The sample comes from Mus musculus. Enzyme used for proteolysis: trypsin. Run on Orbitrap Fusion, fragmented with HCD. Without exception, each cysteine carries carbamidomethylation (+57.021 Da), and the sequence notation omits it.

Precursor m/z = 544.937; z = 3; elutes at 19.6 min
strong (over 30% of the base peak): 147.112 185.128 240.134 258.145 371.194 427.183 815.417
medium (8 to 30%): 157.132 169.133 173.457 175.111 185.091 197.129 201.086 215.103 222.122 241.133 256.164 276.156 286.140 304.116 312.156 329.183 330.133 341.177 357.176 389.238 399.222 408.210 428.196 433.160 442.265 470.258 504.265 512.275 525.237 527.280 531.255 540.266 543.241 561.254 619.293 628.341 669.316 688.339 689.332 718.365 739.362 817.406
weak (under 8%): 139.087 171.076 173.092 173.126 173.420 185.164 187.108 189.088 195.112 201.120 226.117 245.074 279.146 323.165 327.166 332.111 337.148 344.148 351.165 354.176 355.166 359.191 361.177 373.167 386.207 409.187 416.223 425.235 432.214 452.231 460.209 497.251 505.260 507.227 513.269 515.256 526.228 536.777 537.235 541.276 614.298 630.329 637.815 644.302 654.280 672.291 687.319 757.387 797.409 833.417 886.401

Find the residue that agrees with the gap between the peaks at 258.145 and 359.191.
The two peaks differ by 101.046; this matches threonine (T), residue mass 101.048.

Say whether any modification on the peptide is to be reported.
Negative.

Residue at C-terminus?
K, lysine.

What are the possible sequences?
EKTSDEKPVDDIEK (confidence 99%)

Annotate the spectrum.
y1 (147.112); y2 (276.156); y3 (389.238); y4 (504.265); y5 (619.293); y6 (718.365); y7 (815.417); y7++ (408.210); y9++ (536.777); y11++ (637.815); y12++ (688.339); b2 (258.145); b3 (359.191); b5 (561.254); y6-NH3++ (351.165); y7-H2O (797.409); b2-H2O (240.134); b3-H2O (341.177); b4-NH3++ (215.103); b5-H2O (543.241); b6-H2O (672.291); internal-TSD (304.116); internal-PVD (312.156); internal-SDE (332.111); internal-PVDD (427.183); internal-TSDE (433.160); internal-PVDDI (540.266)

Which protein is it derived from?
Large ribosomal subunit protein uL1m (Mrpl1, Q99N96), residues 63 to 76.

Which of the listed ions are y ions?
y1, y2, y3, y4, y5, y6, y7, y9, y11 and y12.

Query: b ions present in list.
b2, b3 and b5.

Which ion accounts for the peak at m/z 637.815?
For m/z 637.815, the assignment is y11++: the last 11 residues (SDEKPVDDIEK), charge 2+.